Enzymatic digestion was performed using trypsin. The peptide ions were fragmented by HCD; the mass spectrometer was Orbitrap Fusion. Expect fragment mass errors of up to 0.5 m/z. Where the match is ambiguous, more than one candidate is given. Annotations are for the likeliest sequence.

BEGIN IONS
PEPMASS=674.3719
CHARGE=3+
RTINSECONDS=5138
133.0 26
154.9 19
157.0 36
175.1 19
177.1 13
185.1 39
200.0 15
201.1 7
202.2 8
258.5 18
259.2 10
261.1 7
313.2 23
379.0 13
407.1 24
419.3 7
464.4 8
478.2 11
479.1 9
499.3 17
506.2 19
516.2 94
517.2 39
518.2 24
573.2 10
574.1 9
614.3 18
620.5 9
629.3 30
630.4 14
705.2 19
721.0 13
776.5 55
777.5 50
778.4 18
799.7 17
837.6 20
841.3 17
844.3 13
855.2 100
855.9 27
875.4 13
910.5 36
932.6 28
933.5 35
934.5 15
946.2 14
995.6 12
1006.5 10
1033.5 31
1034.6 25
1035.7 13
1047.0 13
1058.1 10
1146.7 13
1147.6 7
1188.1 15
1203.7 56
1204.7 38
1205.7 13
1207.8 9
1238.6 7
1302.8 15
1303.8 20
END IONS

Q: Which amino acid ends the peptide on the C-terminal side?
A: Arginine, written R.

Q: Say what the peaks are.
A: 175.1 -> y1, 419.3 -> y3, 516.2 -> y4, 629.3 -> y5, 776.5 -> y6, 932.6 -> y8, 1033.5 -> y9, 1203.7 -> y11, 1302.8 -> y12, 855.2 -> y16++, 185.1 -> b2, 313.2 -> b3, 875.4 -> b9, 499.3 -> y4-NH3, 614.3 -> b13-H2O++, 157.0 -> a2 or y1-H2O, 1146.7 -> y10 or b12, 517.2 -> y4 isotope, 630.4 -> y5 isotope, 1034.6 -> y9 isotope, 1204.7 -> y11 isotope

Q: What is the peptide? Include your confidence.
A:
1) LAQPGDHVGITGVFLPMLR, confident, 99%

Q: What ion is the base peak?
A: m/z 855.2, ion y16++, the last 16 residues (PGDHVGITGVFLPMLR), charge 2+.

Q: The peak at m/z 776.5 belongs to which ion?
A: The ion at m/z 776.5 is y6, corresponding to the last 6 residues (FLPMLR), charge 1+.